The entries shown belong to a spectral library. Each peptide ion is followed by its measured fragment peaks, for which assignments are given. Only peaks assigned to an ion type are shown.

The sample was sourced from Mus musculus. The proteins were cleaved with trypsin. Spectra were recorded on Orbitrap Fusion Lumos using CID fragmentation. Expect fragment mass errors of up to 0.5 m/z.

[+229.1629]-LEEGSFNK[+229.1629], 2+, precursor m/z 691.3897
315.25 232 [a1]
343.23 299 [b1]
376.26 242 [y1]
472.30 579 [b2]
490.40 327 [y2]
601.34 658 [b3]
637.40 361 [y3]
682.60 1000 [parent-H2O++]
707.39 227 [y4-NH3]
745.34 237 [b5]
781.43 730 [y5]
892.53 338 [b6]
910.44 586 [y6]
1006.52 318 [b7]
1039.51 760 [y7]
Match probability: 99%